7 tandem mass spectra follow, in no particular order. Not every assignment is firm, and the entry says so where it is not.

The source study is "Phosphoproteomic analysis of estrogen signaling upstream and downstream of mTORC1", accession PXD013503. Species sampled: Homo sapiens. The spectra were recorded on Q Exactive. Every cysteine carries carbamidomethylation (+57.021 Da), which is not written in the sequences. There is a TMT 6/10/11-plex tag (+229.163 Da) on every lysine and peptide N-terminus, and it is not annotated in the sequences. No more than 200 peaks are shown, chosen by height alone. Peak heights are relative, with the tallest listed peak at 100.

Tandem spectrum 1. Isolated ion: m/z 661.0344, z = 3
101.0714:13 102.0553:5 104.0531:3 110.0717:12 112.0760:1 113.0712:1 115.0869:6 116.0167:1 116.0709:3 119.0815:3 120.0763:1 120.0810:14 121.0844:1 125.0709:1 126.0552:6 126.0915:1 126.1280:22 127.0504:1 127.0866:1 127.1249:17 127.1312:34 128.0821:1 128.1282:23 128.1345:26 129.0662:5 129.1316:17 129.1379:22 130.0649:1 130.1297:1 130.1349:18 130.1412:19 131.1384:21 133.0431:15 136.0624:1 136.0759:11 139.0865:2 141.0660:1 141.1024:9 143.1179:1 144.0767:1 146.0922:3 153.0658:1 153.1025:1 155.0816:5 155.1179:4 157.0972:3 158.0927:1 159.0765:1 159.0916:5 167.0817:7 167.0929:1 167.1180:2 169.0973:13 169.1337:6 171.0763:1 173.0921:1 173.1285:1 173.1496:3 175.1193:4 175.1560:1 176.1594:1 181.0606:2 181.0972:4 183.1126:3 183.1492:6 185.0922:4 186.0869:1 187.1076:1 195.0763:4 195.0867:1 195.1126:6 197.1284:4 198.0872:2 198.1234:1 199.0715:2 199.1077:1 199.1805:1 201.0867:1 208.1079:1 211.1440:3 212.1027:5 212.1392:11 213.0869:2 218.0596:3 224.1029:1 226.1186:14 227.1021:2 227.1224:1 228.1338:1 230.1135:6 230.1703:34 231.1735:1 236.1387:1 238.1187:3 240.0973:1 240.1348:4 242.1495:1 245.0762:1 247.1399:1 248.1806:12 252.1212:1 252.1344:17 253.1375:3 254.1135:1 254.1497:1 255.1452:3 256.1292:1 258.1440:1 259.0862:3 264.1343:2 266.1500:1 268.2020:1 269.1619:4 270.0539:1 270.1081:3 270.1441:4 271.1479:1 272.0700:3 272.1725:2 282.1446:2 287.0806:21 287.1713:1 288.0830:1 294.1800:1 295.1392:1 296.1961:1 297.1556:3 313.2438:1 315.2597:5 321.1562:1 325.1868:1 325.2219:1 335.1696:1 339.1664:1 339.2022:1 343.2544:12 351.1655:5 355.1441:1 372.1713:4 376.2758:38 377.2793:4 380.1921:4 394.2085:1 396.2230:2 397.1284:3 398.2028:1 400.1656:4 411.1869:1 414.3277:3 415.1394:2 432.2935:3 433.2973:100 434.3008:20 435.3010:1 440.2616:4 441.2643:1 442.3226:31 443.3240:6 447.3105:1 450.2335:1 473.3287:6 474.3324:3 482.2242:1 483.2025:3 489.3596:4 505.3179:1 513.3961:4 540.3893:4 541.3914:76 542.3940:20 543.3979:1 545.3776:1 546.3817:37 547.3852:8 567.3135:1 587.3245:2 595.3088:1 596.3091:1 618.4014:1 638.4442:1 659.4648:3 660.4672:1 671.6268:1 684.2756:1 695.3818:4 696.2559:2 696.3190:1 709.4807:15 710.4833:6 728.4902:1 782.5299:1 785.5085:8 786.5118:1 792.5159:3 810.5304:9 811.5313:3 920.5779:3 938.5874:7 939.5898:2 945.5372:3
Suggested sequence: LVVPATQCGS[Phospho]LIGK (0.99)
Residues the ladder does not order: C8-L11
Fragment ions:
m/z 101.0714: imm. Q
m/z 126.1280: reporter
m/z 127.1249: reporter
m/z 127.1312: reporter
m/z 128.1282: reporter
m/z 128.1345: reporter
m/z 129.1316: reporter
m/z 129.1379: reporter
m/z 130.1297: reporter
m/z 130.1349: reporter
m/z 130.1412: reporter
m/z 131.1384: reporter
m/z 133.0431: imm. C(cam)
m/z 141.1024: PA-CO internal
m/z 155.0816: AT-H2O internal
m/z 169.0973: PA internal
m/z 169.1337: VP-CO internal
m/z 173.0921: AT internal
m/z 197.1284: VP internal
m/z 212.1027: TQ-H2O internal
m/z 218.0596: CG internal
m/z 230.1135: TQ internal
m/z 230.1703: tag ion
m/z 231.1735: tag ion M+1
m/z 252.1344: PAT-H2O internal
m/z 253.1375: PAT-H2O internal M+1
m/z 270.1441: PAT internal
m/z 271.1479: PAT internal M+1
m/z 296.1961: VVP internal
m/z 315.2597: a1
m/z 343.2544: b1
m/z 376.2758: y1
m/z 377.2793: y1 M+1
m/z 398.2028: PATQ internal
m/z 414.3277: a2
m/z 433.2973: y2
m/z 434.3008: y2 M+1
m/z 435.3010: y2 M+2
m/z 442.3226: b2
m/z 443.3240: b2 M+1
m/z 513.3961: a3
m/z 541.3914: b3
m/z 542.3940: b3 M+1
m/z 543.3979: b3 M+2
m/z 546.3817: y3
m/z 547.3852: y3 M+1
m/z 638.4442: b4
m/z 709.4807: b5
m/z 710.4833: b5 M+1
m/z 728.4902: y5-H3PO4
m/z 782.5299: a6
m/z 785.5085: y6-H3PO4
m/z 786.5118: y6-H3PO4 M+1
m/z 792.5159: b6-H2O
m/z 810.5304: b6
m/z 811.5313: b6 M+1
m/z 920.5779: b7-H2O
m/z 938.5874: b7
m/z 939.5898: b7 M+1
m/z 945.5372: y7-H3PO4

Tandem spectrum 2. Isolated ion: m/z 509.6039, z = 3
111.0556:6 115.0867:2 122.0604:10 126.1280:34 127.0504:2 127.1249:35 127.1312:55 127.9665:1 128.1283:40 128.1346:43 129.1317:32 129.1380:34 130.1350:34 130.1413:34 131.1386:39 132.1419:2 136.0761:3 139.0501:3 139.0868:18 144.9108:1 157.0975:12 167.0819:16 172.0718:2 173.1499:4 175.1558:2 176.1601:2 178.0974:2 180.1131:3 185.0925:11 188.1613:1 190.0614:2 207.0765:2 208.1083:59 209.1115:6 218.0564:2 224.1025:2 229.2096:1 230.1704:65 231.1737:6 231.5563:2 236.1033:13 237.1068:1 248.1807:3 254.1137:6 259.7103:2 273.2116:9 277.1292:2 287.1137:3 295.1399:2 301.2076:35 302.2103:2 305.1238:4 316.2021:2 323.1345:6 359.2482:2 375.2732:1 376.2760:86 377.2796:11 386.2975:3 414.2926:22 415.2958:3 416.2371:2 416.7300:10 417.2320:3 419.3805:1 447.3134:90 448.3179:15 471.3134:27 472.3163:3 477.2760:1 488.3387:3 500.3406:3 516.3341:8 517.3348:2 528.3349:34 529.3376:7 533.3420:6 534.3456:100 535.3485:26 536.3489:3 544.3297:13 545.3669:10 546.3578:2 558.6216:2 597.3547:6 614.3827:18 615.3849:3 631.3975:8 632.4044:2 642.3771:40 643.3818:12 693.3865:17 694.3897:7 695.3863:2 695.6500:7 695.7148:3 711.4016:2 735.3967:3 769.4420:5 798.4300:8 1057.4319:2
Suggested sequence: ALGGNS[Phospho]SPSAK (0.65); or ALGGNSS[Phospho]PSAK (0.35)
Fragment ions, assuming the first:
m/z 126.1280: reporter
m/z 127.1249: reporter
m/z 127.1312: reporter
m/z 128.1283: reporter
m/z 128.1346: reporter
m/z 129.1317: reporter
m/z 129.1380: reporter
m/z 130.1350: reporter
m/z 130.1413: reporter
m/z 131.1386: reporter
m/z 132.1419: reporter M+1
m/z 157.0975: SP-CO internal
m/z 167.0819: SP-H2O internal
m/z 172.0718: GN internal
m/z 185.0925: SP internal
m/z 230.1704: tag ion
m/z 231.1737: tag ion M+1
m/z 273.2116: a1
m/z 301.2076: b1
m/z 302.2103: b1 M+1
m/z 316.2021: y4(2+)
m/z 359.2482: y1-NH3
m/z 376.2760: y1
m/z 377.2796: y1 M+1
m/z 386.2975: a2
m/z 414.2926: b2
m/z 415.2958: b2 M+1
m/z 447.3134: y2
m/z 448.3179: y2 M+1
m/z 471.3134: b3
m/z 472.3163: b3 M+1
m/z 500.3406: a4
m/z 516.3341: y3-H2O
m/z 517.3348: y3-H2O M+1
m/z 528.3349: b4
m/z 529.3376: b4 M+1
m/z 534.3456: y3
m/z 535.3485: y3 M+1
m/z 536.3489: y3 M+2
m/z 614.3827: a5
m/z 615.3849: a5 M+1
m/z 631.3975: y4
m/z 632.4044: y4 M+1
m/z 642.3771: b5
m/z 643.3818: b5 M+1
m/z 711.4016: b6-H3PO4
m/z 798.4300: b7-H3PO4

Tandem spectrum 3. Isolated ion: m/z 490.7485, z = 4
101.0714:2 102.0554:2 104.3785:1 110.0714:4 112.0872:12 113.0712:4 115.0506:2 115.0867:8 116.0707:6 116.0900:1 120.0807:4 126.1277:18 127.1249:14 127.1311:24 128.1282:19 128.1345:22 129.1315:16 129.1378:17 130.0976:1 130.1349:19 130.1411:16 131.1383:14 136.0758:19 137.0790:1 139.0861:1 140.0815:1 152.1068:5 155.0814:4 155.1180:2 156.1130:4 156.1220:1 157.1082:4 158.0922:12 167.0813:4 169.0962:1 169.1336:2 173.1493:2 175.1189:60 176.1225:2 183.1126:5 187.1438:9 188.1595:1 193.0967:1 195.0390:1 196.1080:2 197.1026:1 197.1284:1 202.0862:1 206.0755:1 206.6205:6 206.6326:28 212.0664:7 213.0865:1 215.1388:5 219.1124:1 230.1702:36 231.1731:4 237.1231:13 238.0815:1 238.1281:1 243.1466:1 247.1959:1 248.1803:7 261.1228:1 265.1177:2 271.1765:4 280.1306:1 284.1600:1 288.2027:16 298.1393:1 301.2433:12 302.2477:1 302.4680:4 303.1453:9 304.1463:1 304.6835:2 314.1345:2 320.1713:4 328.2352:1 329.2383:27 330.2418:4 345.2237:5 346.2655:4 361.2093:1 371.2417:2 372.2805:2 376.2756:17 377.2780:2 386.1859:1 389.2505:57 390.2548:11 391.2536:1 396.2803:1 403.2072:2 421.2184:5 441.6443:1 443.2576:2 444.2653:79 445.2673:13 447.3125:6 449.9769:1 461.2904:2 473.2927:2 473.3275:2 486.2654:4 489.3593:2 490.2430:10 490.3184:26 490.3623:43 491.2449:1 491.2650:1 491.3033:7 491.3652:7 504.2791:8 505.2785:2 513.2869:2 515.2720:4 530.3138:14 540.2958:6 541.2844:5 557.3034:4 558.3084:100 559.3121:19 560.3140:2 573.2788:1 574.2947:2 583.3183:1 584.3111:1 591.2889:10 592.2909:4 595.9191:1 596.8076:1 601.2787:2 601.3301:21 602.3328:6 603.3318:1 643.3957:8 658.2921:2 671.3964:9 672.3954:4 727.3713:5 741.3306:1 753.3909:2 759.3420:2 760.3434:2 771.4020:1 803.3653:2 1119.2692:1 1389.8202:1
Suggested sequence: VDNLTYRTS[Phospho]PDTLR (0.85); or VDNLTYRT[Phospho]SPDTLR (0.10)
Residues the ladder does not order: T5-S9
Fragment ions, assuming the first:
m/z 112.0872: imm. R-NH3
m/z 126.1277: reporter
m/z 127.1249: reporter
m/z 127.1311: reporter
m/z 128.1282: reporter
m/z 128.1345: reporter
m/z 129.1315: reporter
m/z 129.1378: reporter
m/z 130.1349: reporter
m/z 130.1411: reporter
m/z 131.1383: reporter
m/z 136.0758: imm. Y
m/z 137.0790: imm. Y M+1
m/z 157.1082: y1-H2O
m/z 158.0922: y1-NH3
m/z 175.1189: y1
m/z 176.1225: y1 M+1
m/z 187.1438: LT-CO internal
m/z 197.1284: LT-H2O internal
m/z 213.0865: PD internal
m/z 215.1388: LT internal
m/z 230.1702: tag ion
m/z 231.1731: tag ion M+1
m/z 237.1231: TY-CO internal
m/z 238.1281: TY-CO internal M+1
m/z 265.1177: TY internal
m/z 271.1765: y2-NH3
m/z 288.2027: y2
m/z 301.2433: a1
m/z 302.2477: a1 M+1
m/z 314.1345: PDT internal
m/z 320.1713: YR internal
m/z 329.2383: b1
m/z 330.2418: b1 M+1
m/z 371.2417: y3-H2O
m/z 389.2505: y3
m/z 390.2548: y3 M+1
m/z 391.2536: y3 M+2
m/z 403.2072: TYR-H2O internal
m/z 421.2184: TYR internal
m/z 444.2653: b2
m/z 445.2673: b2 M+1
m/z 486.2654: y4-H2O
m/z 504.2791: y4
m/z 505.2785: y4 M+1
m/z 530.3138: a3
m/z 540.2958: b3-H2O
m/z 541.2844: b3-NH3
m/z 558.3084: b3
m/z 559.3121: b3 M+1
m/z 560.3140: b3 M+2
m/z 583.3183: y5-H2O
m/z 601.3301: y5
m/z 602.3328: y5 M+1
m/z 603.3318: y5 M+2
m/z 643.3957: a4
m/z 671.3964: b4
m/z 672.3954: b4 M+1
m/z 771.4020: y7-H3PO4

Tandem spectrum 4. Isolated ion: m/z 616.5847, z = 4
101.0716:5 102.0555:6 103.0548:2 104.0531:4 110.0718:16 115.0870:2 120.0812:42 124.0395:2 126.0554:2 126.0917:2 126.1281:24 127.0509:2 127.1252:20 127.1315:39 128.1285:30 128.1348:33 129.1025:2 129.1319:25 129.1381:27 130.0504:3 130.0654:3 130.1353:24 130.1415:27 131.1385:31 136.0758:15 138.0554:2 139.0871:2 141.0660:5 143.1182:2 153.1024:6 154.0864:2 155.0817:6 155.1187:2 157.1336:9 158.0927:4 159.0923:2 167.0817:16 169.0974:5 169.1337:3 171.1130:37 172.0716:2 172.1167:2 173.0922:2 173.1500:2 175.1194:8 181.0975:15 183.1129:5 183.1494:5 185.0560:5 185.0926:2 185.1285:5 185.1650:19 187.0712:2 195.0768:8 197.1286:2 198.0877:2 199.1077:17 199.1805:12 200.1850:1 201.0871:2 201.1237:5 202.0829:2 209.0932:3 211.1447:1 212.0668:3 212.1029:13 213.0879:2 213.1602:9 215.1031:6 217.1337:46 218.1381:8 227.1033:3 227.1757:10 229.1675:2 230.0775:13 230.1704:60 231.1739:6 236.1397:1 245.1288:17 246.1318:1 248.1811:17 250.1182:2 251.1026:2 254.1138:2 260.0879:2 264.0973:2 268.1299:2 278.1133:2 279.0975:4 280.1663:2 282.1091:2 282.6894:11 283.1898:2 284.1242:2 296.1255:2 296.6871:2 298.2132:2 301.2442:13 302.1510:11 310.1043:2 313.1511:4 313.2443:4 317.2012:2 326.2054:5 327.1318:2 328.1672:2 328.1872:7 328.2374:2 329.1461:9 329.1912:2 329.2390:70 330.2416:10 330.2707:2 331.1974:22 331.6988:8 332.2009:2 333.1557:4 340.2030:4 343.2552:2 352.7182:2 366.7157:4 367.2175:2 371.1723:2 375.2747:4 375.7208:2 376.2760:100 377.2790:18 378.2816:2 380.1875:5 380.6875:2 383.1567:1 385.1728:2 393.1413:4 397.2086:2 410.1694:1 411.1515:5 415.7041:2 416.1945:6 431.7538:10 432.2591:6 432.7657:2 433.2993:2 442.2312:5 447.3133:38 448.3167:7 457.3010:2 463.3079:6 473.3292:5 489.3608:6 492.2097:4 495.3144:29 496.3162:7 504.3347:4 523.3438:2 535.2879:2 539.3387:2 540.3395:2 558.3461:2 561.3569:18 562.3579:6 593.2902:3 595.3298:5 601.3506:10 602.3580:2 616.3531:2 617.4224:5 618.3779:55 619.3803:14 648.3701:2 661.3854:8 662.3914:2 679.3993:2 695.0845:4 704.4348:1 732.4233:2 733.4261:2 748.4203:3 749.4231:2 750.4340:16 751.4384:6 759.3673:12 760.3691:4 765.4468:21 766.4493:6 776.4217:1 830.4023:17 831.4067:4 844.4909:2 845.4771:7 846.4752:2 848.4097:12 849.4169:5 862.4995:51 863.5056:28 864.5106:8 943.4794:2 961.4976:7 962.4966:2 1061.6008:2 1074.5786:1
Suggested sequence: VPS[Phospho]PSALLVDNPTPFGNAK picked at isotope +1 (0.98)
Residues the ladder does not order: P2-S3, P4-A6, V9-T13
Fragment ions:
m/z 120.0812: imm. F
m/z 126.1281: reporter
m/z 127.1252: reporter
m/z 127.1315: reporter
m/z 128.1285: reporter
m/z 128.1348: reporter
m/z 129.1319: reporter
m/z 129.1381: reporter
m/z 130.1353: reporter
m/z 130.1415: reporter
m/z 131.1385: reporter
m/z 157.1336: AL-CO internal
m/z 167.0817: PS-H2O internal
m/z 171.1130: PT-CO internal
m/z 172.0716: GN internal
m/z 172.1167: PT-CO internal M+1
m/z 181.0975: PT-H2O internal
m/z 185.0926: PS internal
m/z 185.1285: AL internal
m/z 185.1650: LV-CO internal
m/z 199.1077: PT internal
m/z 199.1805: LL-CO internal
m/z 200.1850: LL-CO internal M+1
m/z 202.0829: DN-CO internal
m/z 212.1029: NP internal
m/z 213.1602: LV internal
m/z 215.1031: VD internal
m/z 217.1337: PF-CO internal
m/z 218.1381: PF-CO internal M+1
m/z 227.1757: LL internal
m/z 230.0775: DN internal
m/z 230.1704: tag ion
m/z 231.1739: tag ion M+1
m/z 245.1288: PF internal
m/z 246.1318: PF internal M+1
m/z 298.2132: ALL internal
m/z 301.2442: a1
m/z 302.1510: PFG internal
m/z 313.1511: NPT internal
m/z 327.1318: DNP internal
m/z 328.1872: LVD internal
m/z 329.1461: VDN internal
m/z 329.1912: LVD internal M+1
m/z 329.2390: b1
m/z 330.2416: b1 M+1
m/z 376.2760: y1
m/z 377.2790: y1 M+1
m/z 378.2816: y1 M+2
m/z 416.1945: PFGN internal
m/z 431.7538: y6(2+)
m/z 432.2591: y6(2+) M+1
m/z 432.7657: y6(2+) M+2
m/z 442.2312: LVDN internal
m/z 447.3133: y2
m/z 448.3167: y2 M+1
m/z 495.3144: b3-H3PO4
m/z 496.3162: b3-H3PO4 M+1
m/z 561.3569: y3
m/z 562.3579: y3 M+1
m/z 593.2902: b3
m/z 601.3506: y4-NH3
m/z 602.3580: y4-NH3 M+1
m/z 618.3779: y4
m/z 619.3803: y4 M+1
m/z 679.3993: b5-H3PO4
m/z 748.4203: y5-NH3
m/z 749.4231: y5-NH3 M+1
m/z 750.4340: b6-H3PO4
m/z 751.4384: b6-H3PO4 M+1
m/z 759.3673: b5-H2O
m/z 760.3691: b5-H2O M+1
m/z 765.4468: y5
m/z 766.4493: y5 M+1
m/z 830.4023: b6-H2O
m/z 831.4067: b6-H2O M+1
m/z 845.4771: y6-NH3
m/z 846.4752: y6-NH3 M+1
m/z 848.4097: b6
m/z 849.4169: b6 M+1
m/z 862.4995: y6
m/z 863.5056: y6 M+1
m/z 864.5106: y6 M+2
m/z 943.4794: b7-H2O
m/z 961.4976: b7
m/z 962.4966: b7 M+1
m/z 1074.5786: b8

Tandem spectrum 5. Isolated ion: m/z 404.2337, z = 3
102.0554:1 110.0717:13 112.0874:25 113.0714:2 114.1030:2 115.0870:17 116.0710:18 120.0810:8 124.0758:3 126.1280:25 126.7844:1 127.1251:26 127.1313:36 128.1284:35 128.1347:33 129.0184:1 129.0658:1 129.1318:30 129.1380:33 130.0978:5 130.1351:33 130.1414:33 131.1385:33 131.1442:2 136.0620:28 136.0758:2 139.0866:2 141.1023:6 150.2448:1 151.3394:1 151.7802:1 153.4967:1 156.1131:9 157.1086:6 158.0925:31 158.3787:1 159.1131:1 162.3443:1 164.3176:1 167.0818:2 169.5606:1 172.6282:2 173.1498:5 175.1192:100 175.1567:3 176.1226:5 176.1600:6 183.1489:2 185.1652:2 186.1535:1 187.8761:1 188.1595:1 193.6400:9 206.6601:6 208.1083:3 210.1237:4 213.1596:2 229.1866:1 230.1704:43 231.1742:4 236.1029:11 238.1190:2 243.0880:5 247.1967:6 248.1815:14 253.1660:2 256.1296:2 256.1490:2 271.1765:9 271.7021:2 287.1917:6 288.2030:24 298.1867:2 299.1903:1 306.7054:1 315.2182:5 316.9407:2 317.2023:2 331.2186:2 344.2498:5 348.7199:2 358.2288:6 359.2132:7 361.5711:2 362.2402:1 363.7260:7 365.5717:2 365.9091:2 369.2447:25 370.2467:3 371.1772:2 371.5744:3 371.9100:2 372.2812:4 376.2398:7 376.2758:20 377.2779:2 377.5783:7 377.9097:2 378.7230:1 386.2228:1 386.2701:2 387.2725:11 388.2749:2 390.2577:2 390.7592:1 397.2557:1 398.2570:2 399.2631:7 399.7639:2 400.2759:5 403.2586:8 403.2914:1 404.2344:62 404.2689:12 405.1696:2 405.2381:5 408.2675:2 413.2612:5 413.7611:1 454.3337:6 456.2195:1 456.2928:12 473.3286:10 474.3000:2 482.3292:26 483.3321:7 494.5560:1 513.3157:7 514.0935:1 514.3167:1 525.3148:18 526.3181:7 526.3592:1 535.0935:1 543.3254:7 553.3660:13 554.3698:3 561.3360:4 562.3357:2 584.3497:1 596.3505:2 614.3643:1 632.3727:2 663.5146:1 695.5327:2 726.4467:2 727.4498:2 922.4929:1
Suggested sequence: RLASS[Phospho]VLR (0.70); or RLAS[Phospho]SVLR (0.25)
Fragment ions, assuming the first:
m/z 112.0874: imm. R-NH3
m/z 126.1280: reporter
m/z 127.1251: reporter
m/z 127.1313: reporter
m/z 128.1284: reporter
m/z 128.1347: reporter
m/z 129.1318: reporter
m/z 129.1380: reporter
m/z 130.1351: reporter
m/z 130.1414: reporter
m/z 131.1385: reporter
m/z 131.1442: reporter
m/z 157.1086: y1-H2O
m/z 158.0925: y1-NH3
m/z 175.1192: y1
m/z 176.1226: y1 M+1
m/z 193.6400: b1(2+)
m/z 230.1704: tag ion
m/z 231.1742: tag ion M+1
m/z 238.1190: y6(3+)
m/z 271.1765: y2-NH3
m/z 288.2030: y2
m/z 363.7260: b5-H3PO4(2+)
m/z 371.5744: precursor-H3PO4(3+)
m/z 371.9100: precursor-H3PO4(3+) M+1
m/z 386.2701: b1
m/z 387.2725: y3
m/z 388.2749: y3 M+1
m/z 404.2344: precursor(3+)
m/z 413.2612: b6-H3PO4(2+)
m/z 413.7611: b6-H3PO4(2+) M+1
m/z 456.2928: y4-H3PO4
m/z 482.3292: b2-NH3
m/z 483.3321: b2-NH3 M+1
m/z 543.3254: y5-H3PO4
m/z 553.3660: b3-NH3
m/z 554.3698: b3-NH3 M+1
m/z 614.3643: y6-H3PO4
m/z 726.4467: b5-H3PO4
m/z 727.4498: b5-H3PO4 M+1

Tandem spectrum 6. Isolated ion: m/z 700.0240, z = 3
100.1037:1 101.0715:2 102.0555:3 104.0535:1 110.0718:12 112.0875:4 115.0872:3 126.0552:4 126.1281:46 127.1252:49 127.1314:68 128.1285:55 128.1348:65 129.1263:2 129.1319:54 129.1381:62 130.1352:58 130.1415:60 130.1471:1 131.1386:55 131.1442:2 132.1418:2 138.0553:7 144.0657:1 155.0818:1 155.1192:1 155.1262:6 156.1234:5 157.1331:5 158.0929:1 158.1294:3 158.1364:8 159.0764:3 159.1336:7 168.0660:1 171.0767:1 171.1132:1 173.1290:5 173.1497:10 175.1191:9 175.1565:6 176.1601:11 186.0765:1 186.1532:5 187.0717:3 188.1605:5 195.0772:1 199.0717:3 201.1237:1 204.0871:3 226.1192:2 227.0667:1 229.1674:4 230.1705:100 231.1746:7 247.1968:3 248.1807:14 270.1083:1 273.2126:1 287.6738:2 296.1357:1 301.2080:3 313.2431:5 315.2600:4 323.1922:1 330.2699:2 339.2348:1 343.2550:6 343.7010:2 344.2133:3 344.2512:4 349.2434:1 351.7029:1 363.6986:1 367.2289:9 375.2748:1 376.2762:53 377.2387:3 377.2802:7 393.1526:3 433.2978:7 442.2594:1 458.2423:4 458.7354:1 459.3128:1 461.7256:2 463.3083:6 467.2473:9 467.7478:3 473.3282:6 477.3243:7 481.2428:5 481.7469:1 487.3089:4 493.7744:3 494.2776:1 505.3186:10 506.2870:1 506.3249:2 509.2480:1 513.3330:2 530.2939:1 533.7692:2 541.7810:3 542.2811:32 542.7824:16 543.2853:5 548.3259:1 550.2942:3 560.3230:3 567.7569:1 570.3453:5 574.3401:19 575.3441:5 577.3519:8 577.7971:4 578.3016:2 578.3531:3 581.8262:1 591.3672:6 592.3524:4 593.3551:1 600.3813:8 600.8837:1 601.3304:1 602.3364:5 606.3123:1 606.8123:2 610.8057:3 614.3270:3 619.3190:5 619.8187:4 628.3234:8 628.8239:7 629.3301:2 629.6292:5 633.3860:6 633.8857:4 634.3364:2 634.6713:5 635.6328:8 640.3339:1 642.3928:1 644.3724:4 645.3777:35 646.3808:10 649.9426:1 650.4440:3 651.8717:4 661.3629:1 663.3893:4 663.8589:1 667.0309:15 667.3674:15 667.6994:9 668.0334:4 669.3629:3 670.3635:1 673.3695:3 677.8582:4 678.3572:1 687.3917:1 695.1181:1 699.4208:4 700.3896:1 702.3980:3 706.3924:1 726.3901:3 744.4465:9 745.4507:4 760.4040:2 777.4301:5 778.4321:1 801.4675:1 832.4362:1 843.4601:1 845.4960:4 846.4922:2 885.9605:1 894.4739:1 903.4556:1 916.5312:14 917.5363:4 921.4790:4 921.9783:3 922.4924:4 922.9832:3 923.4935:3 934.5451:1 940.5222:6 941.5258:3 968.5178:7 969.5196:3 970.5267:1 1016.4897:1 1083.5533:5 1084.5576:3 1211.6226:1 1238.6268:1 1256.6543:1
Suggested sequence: unidentified

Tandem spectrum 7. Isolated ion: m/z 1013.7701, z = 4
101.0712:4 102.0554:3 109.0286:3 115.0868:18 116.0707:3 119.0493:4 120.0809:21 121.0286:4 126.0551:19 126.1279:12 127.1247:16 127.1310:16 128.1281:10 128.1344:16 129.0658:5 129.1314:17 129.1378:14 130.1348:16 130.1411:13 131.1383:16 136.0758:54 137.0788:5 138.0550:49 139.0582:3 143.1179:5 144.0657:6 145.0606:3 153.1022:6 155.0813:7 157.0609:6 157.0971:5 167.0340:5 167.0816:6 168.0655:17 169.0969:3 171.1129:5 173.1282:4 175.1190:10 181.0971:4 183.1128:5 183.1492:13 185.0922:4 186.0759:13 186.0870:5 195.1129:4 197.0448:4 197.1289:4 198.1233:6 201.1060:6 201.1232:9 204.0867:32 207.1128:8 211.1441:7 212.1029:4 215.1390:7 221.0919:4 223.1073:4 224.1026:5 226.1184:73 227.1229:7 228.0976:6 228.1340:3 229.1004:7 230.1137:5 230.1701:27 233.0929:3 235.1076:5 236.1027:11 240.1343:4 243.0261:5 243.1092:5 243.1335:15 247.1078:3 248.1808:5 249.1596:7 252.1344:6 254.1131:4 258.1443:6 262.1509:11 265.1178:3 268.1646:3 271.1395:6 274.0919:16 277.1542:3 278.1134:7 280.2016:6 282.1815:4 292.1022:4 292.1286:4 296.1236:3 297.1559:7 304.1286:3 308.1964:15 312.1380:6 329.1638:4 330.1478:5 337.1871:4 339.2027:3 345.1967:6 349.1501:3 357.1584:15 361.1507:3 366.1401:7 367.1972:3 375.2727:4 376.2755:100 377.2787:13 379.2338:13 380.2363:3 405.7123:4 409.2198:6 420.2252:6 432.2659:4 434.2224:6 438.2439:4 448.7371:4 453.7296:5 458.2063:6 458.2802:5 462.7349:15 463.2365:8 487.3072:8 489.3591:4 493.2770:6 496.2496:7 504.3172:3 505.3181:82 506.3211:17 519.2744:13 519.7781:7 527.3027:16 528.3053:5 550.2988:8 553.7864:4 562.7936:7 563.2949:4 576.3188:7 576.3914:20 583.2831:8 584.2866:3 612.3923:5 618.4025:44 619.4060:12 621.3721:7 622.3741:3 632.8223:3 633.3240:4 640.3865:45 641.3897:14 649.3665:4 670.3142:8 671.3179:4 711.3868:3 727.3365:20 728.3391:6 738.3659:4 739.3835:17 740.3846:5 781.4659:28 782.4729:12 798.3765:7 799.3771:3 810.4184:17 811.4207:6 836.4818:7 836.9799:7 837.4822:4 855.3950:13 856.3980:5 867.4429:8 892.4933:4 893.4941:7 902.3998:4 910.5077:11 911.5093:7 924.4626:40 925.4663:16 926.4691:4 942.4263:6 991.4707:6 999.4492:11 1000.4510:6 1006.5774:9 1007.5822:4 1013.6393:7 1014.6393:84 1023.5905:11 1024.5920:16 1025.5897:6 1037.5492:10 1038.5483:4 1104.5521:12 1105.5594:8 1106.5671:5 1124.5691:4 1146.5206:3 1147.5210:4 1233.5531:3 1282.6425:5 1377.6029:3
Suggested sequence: none found